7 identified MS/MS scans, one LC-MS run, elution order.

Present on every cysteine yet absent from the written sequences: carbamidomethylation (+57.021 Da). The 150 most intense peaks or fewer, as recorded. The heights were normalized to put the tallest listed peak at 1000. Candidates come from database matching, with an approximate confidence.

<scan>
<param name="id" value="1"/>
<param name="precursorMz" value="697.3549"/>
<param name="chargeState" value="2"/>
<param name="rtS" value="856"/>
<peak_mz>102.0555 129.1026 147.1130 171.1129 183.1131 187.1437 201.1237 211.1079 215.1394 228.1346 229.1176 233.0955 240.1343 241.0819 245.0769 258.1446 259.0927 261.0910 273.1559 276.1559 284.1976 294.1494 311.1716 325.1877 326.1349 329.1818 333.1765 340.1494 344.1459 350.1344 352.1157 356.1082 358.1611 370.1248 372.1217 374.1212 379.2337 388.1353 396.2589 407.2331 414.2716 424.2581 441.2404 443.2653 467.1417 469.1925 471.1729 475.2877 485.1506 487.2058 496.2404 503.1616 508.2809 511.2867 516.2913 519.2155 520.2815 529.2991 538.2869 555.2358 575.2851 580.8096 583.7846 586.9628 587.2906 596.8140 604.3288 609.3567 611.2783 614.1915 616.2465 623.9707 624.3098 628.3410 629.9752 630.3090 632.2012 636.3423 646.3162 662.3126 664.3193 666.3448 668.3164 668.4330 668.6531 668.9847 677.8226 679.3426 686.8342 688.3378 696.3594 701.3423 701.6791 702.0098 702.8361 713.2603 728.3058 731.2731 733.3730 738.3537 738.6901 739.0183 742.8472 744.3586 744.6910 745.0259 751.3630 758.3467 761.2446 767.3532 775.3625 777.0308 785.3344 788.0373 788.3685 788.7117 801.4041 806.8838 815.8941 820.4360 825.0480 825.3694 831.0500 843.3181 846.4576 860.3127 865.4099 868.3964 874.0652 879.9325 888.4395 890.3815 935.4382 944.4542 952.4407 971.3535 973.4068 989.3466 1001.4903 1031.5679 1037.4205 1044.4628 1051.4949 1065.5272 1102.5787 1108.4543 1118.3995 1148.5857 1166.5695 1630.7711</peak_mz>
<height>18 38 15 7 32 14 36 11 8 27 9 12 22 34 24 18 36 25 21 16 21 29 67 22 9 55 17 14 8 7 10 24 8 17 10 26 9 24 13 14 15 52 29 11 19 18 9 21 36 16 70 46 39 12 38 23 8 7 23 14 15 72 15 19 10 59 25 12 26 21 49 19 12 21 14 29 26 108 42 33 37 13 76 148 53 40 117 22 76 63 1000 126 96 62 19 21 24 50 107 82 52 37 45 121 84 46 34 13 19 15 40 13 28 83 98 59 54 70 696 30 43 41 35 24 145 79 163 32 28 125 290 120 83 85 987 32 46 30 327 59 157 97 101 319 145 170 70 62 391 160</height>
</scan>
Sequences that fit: {"GAVTISNDGATIM(ox)K": "almost certain, 99%"}
Theoretical neutral mass: 1392.6919 Da
Intensity explained: 27%
Assignments: y1-H2O (129.1026) | y1 (147.1130) | b3 (228.1346) | y2 (294.1494) | b4-H2O (311.1716) | b4 (329.1818) | y3 (407.2331) | b5-H2O (424.2581) | y4 (508.2809) | b6-H2O (511.2867) | b6 (529.2991) | y11++ (583.7846) | y6 (636.3423) | y7 (751.3630) | y8 (865.4099) | y9-CH4SO (888.4395) | y9 (952.4407) | y10 (1065.5272) | y11-CH4SO (1102.5787) | y11 (1166.5695)

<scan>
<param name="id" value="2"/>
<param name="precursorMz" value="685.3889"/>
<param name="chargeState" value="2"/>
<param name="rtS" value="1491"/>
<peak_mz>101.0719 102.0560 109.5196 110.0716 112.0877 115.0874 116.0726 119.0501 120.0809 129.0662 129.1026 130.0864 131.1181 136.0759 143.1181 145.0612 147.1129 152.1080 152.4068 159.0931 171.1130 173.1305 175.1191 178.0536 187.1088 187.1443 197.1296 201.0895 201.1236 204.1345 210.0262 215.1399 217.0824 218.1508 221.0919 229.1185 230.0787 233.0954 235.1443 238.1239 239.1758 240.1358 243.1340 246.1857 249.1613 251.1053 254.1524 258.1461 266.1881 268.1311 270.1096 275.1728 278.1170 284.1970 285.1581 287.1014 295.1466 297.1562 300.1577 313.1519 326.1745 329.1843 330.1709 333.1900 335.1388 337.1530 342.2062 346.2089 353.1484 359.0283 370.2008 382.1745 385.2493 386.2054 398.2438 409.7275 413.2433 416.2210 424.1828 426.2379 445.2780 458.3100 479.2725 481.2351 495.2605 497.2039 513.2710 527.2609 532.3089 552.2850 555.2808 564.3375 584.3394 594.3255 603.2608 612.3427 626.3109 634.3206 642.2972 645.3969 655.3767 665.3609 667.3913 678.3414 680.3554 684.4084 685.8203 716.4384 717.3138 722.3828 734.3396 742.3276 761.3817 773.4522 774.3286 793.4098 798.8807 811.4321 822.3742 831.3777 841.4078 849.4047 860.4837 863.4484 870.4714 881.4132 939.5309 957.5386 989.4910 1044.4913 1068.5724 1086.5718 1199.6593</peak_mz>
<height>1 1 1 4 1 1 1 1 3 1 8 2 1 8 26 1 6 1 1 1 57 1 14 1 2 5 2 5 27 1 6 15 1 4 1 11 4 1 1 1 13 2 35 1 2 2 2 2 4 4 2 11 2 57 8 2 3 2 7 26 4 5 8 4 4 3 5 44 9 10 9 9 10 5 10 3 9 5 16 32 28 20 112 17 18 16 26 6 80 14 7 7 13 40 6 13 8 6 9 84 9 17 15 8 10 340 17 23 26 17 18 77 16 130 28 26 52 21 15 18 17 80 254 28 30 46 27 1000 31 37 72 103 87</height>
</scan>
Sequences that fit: {"AVLEPSGALSVAGAK": "almost certain, 99%"}
Theoretical neutral mass: 1368.7613 Da
Intensity explained: 62%
Assignments: internal-GA-CO (101.0719) | imm. E (102.0560) | internal-GA (129.0662) | y1-H2O (129.1026) | y1-NH3 (130.0864) | a2 (143.1181) | internal-SG (145.0612) | y1 (147.1129) | b2 (171.1130) | internal-SV (187.1088) | y2-NH3 (201.1236) | internal-LE-CO (215.1399) | y2 (218.1508) | internal-LE (243.1340) | y3-NH3 (258.1461) | b3-H2O (266.1881) | y3 (275.1728) | b3 (284.1970) | internal-PSGA (313.1519) | y4-NH3 (329.1843) | y4 (346.2089) | b4 (413.2433) | internal-PSGAL (426.2379) | y5 (445.2780) | y11++ (479.2725) | internal-PSGALS (513.2710) | y6 (532.3089) | y7 (645.3969) | y9 (773.4522) | y10 (860.4837) | y11-H2O (939.5309) | y11 (957.5386) | y12-H2O (1068.5724) | y12 (1086.5718) | y13 (1199.6593)

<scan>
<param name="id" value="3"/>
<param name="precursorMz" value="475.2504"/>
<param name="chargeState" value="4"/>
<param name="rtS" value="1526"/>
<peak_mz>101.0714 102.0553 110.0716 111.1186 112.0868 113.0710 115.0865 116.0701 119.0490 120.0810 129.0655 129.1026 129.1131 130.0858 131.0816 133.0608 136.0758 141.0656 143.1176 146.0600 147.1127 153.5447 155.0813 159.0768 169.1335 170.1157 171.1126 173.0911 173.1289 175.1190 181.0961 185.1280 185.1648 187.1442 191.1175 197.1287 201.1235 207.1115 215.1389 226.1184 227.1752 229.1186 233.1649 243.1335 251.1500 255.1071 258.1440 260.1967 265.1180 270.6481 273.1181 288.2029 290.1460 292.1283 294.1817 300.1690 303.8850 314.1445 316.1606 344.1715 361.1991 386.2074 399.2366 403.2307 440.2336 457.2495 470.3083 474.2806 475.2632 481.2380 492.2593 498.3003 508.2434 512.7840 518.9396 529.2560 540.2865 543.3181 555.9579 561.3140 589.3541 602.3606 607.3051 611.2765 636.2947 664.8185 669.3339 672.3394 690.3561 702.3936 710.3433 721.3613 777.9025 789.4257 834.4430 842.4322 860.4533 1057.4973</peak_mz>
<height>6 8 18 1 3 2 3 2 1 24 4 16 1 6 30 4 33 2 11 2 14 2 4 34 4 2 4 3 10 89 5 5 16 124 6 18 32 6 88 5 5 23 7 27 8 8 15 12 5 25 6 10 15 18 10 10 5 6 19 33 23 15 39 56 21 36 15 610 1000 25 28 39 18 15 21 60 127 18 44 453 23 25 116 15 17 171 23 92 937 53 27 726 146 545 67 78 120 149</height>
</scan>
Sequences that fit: {"TLEILDRPGAYEHLDR": "almost certain, 99%"}
Theoretical neutral mass: 1896.9694 Da
Intensity explained: 33%
Assignments: internal-GA-CO (101.0714) | imm. E (102.0553) | imm. H (110.0716) | imm. R-NH3 (112.0868) | internal-GA (129.0655) | imm. R (129.1131) | imm. Y (136.0758) | internal-PG (155.0813) | y1 (175.1190) | a2 (187.1442) | b2-H2O (197.1287) | internal-LD-CO (201.1235) | b2 (215.1389) | internal-PGA (226.1184) | internal-IL (227.1752) | internal-LD (229.1186) | internal-LE (243.1335) | internal-HL (251.1500) | y4++ (270.6481) | y2-NH3 (273.1181) | y2 (290.1460) | internal-GAY (292.1283) | y3-NH3 (386.2074) | y3 (403.2307) | y12+++ (481.2380) | internal-ILDR (498.3003) | y13+++ (518.9396) | y9++ (529.2560) | y4 (540.2865) | y10++ (607.3051) | y11++ (664.8185) | y5 (669.3339) | y12++ (721.3613) | y13++ (777.9025) | y14++ (842.4322) | y9 (1057.4973)

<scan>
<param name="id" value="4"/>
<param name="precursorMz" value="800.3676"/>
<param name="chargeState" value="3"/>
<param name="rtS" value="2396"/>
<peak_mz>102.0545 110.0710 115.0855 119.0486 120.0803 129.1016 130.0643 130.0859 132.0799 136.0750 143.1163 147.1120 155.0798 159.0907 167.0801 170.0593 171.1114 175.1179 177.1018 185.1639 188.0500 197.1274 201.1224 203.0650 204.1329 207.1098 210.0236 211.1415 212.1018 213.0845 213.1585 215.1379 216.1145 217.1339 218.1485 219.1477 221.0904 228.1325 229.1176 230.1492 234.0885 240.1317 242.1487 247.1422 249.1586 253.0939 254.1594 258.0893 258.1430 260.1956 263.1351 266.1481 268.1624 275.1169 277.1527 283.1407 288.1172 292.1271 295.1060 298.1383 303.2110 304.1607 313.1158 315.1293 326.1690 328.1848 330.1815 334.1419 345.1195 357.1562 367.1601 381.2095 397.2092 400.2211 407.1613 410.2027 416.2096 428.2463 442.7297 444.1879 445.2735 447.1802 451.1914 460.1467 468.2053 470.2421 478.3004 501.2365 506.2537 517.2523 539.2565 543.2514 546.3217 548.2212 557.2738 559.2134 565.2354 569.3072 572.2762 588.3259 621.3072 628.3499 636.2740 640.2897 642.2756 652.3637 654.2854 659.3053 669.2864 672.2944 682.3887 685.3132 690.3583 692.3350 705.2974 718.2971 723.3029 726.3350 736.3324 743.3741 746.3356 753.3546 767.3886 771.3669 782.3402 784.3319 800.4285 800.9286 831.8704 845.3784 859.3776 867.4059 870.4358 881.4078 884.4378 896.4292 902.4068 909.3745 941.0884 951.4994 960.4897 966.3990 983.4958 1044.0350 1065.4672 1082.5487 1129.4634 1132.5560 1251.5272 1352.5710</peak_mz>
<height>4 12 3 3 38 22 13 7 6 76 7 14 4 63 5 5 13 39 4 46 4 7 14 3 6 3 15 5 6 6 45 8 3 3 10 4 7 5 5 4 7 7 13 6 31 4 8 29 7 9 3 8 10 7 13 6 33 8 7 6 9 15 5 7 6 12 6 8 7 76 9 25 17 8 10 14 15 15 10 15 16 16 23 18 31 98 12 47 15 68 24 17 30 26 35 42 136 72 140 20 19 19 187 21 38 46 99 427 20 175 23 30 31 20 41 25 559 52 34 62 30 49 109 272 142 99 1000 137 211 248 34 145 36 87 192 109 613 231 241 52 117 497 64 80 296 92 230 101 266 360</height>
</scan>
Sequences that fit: {"IVDSPCVLVTGEYGWSANM(ox)ER": "almost certain, 99%"}
Theoretical neutral mass: 2398.0933 Da
Intensity explained: 59%
Assignments: imm. E (102.0545) | imm. Y (136.0750) | imm. W (159.0907) | y1 (175.1179) | a2 (185.1639) | b2 (213.1585) | internal-VTG-H2O (240.1317) | internal-VTG (258.1430) | internal-TGE (288.1172) | y2 (304.1607) | b3 (328.1848) | internal-SPC (345.1195) | internal-PCV (357.1562) | b4-H2O (397.2092) | internal-SPCV (444.1879) | y3 (451.1914) | internal-DSPC (460.1467) | internal-PCVL (470.2421) | y4-CH4SO (501.2365) | y4 (565.2354) | internal-PCVLV (569.3072) | y5-CH4SO (572.2762) | y5 (636.2740) | b6-H2O (654.2854) | y6-CH4SO (659.3053) | b6 (672.2944) | y6-H2O (705.2974) | y6 (723.3029) | a7 (743.3741) | b7-H2O (753.3546) | b7 (771.3669) | y7-CH4SO (845.3784) | b8 (884.4378) | y8-CH4SO (902.4068) | y7 (909.3745) | y8 (966.3990) | b9 (983.4958) | y9-CH4SO (1065.4672) | y9 (1129.4634) | y11-CH4SO (1251.5272) | y12-CH4SO (1352.5710)

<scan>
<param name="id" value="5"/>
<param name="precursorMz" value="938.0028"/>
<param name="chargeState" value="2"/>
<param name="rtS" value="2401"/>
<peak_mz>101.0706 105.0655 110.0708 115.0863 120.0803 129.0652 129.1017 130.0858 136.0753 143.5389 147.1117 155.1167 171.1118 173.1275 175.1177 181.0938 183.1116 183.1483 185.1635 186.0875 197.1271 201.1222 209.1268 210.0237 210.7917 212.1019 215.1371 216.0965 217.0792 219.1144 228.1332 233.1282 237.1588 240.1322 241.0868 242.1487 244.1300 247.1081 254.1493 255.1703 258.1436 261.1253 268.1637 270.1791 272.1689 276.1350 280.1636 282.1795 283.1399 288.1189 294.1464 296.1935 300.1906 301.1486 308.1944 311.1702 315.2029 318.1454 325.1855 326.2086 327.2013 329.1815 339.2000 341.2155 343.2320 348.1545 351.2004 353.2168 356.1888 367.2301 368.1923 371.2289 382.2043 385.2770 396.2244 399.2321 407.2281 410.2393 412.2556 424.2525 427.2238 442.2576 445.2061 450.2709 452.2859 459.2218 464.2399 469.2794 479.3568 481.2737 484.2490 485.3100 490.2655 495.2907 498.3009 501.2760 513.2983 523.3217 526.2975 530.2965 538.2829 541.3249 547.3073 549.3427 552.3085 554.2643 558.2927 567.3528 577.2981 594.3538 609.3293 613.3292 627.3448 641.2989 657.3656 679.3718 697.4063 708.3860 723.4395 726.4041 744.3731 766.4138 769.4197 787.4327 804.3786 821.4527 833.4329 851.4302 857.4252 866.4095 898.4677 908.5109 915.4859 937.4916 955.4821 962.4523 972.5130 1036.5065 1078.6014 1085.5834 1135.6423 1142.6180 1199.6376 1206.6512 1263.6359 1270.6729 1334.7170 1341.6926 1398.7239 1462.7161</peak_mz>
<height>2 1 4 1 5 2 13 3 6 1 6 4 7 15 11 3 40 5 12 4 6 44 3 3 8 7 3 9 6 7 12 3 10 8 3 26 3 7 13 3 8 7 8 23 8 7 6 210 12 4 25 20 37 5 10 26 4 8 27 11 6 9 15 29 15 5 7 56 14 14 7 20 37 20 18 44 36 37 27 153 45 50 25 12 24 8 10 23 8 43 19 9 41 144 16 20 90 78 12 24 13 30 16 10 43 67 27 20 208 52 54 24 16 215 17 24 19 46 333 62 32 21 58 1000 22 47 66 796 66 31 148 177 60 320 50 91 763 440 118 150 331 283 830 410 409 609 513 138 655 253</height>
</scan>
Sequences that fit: {"VTVLGAAGGIGQPLSM(ox)LM(ox)K": "almost certain, 99%"}
Theoretical neutral mass: 1874.0005 Da
Intensity explained: 63%
Assignments: imm. Q (101.0706) | y1-H2O (129.1017) | y1-NH3 (130.0858) | y1 (147.1117) | a2 (173.1275) | b2-H2O (183.1116) | internal-AGG (186.0875) | b2 (201.1222) | internal-GGI (228.1332) | internal-LGA (242.1487) | internal-VLG (270.1791) | y2-H2O (276.1350) | b3-H2O (282.1795) | internal-GQP (283.1399) | y2 (294.1464) | b3 (300.1906) | internal-QPL (339.2000) | internal-VLGA (341.2155) | y3-CH4SO (343.2320) | internal-LSM(ox) (348.1545) | internal-GIGQ (356.1888) | internal-TVLG (371.2289) | internal-IGQP (396.2244) | y3 (407.2281) | internal-PLSM(ox) (445.2061) | b5-H2O (452.2859) | y4-CH4SO (490.2655) | b6-H2O (523.3217) | b6 (541.3249) | y4 (554.2643) | internal-PLSM(ox)L (558.2927) | y5-CH4SO (577.2981) | b7-H2O (594.3538) | y5 (641.2989) | b9-H2O (708.3860) | b9 (726.4041) | y7-CH4SO (787.4327) | y7-H2O (833.4329) | y7 (851.4302) | y8-CH4SO (915.4859) | y8-NH3 (962.4523) | y9-CH4SO (972.5130) | y9 (1036.5065) | y11-CH4SO (1142.6180) | y12-CH4SO (1199.6376) | y12 (1263.6359) | y13-CH4SO (1270.6729) | y15-CH4SO (1398.7239) | y15 (1462.7161)

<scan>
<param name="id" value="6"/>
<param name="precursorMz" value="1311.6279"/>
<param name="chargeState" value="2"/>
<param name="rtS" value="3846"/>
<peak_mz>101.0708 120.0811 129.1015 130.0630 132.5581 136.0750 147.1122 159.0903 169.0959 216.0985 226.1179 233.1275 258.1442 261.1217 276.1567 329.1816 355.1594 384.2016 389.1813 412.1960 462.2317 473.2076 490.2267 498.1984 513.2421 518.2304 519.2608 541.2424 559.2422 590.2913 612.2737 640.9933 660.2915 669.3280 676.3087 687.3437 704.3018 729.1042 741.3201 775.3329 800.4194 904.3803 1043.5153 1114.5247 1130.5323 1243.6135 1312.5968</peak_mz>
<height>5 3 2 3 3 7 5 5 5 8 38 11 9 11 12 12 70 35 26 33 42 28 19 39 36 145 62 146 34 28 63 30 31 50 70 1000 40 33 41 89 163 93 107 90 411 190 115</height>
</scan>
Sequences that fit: {"YPQEWAEFSQLISNELPAGWEK": "almost certain, 99%"}
Theoretical neutral mass: 2621.2438 Da
Intensity explained: 86%
Assignments: imm. Q (101.0708) | imm. F (120.0811) | y1-H2O (129.1015) | imm. Y (136.0750) | y1 (147.1122) | imm. W (159.0903) | internal-PA (169.0959) | internal-SQ (216.0985) | internal-PQ (226.1179) | a2 (233.1275) | y2-H2O (258.1442) | b2 (261.1217) | y2 (276.1567) | internal-SQL (329.1816) | internal-PQE (355.1594) | b3 (389.1813) | internal-PAGW (412.1960) | y3 (462.2317) | a4 (490.2267) | b4 (518.2304) | y4 (519.2608) | internal-PQEW (541.2424) | y5 (590.2913) | internal-PQEWA (612.2737) | y6-H2O (669.3280) | a5 (676.3087) | y6 (687.3437) | b5 (704.3018) | internal-PQEWAE (741.3201) | b6 (775.3329) | y7 (800.4194) | b7 (904.3803) | y9 (1043.5153) | y10 (1130.5323) | y11 (1243.6135)

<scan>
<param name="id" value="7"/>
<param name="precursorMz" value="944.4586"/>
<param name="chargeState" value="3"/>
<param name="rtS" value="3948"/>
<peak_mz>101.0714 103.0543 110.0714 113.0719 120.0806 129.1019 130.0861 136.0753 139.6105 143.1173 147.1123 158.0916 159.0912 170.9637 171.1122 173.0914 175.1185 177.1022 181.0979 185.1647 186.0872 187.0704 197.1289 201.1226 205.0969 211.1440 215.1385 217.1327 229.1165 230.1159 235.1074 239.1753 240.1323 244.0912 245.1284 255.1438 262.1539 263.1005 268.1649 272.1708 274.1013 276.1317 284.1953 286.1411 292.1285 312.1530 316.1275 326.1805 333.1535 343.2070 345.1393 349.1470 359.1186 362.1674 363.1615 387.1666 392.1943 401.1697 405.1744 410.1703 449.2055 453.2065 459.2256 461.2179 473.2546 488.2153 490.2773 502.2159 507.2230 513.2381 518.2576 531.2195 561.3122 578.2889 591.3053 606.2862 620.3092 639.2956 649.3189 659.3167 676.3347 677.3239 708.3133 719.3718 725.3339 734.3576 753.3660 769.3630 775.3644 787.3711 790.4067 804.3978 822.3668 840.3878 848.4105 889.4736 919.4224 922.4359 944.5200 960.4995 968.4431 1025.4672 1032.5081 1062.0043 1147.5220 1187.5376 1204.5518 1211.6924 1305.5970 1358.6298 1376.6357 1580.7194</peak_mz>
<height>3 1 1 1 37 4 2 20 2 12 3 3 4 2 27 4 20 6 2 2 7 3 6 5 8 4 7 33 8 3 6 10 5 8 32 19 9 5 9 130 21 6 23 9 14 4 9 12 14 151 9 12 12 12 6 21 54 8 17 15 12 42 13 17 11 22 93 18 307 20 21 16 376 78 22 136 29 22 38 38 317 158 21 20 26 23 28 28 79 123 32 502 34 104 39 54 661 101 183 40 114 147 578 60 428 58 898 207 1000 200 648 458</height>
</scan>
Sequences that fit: {"GLLPFFDVAYQGFATGDLDQDAFAPR": "almost certain, 99%"}
Theoretical neutral mass: 2830.3602 Da
Intensity explained: 82%
Assignments: imm. Q (101.0714) | imm. F (120.0806) | imm. Y (136.0753) | a2 (143.1173) | y1-NH3 (158.0916) | b2 (171.1122) | internal-AT (173.0914) | y1 (175.1185) | internal-GF-CO (177.1022) | internal-QG (186.0872) | internal-DA (187.0704) | internal-DL-CO (201.1226) | internal-GF (205.0969) | internal-LP (211.1440) | internal-PF-CO (217.1327) | internal-DL (229.1165) | internal-AY (235.1074) | internal-DQ (244.0912) | internal-PF (245.1284) | y2-NH3 (255.1438) | internal-FD (263.1005) | y2 (272.1708) | internal-TGD (274.1013) | internal-GFA (276.1317) | b3 (284.1953) | internal-YQ (292.1285) | y3-NH3 (326.1805) | internal-QGF (333.1535) | y3 (343.2070) | internal-ATGD (345.1393) | internal-YQG (349.1470) | internal-DQD (359.1186) | internal-FDV (362.1674) | internal-AYQ (363.1615) | internal-PFF (392.1943) | internal-DAFA (405.1744) | internal-FFD (410.1703) | y4-NH3 (473.2546) | y4 (490.2773) | internal-PFFD (507.2230) | y5 (561.3122) | internal-PFFDV (606.2862) | y6-NH3 (659.3167) | y6 (676.3347) | internal-PFFDVA (677.3239) | y7-NH3 (787.3711) | b7 (790.4067) | y7 (804.3978) | b8 (889.4736) | y8 (919.4224) | b9 (960.4995) | y9 (1032.5081) | y10 (1147.5220) | y11-NH3 (1187.5376) | y11 (1204.5518) | y12 (1305.5970) | y13-H2O (1358.6298) | y13 (1376.6357) | y15 (1580.7194)

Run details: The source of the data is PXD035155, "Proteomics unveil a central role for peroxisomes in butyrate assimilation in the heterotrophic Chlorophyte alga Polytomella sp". Source species: Polytomella sp. SAG 198.80. Sample details: strain: SAG 198.80; material: cells; medium: HAP medium with acetate (1 gC/L); time: exponential growth phase. The proteins were cleaved with trypsin. The instrument used was Q Exactive HF.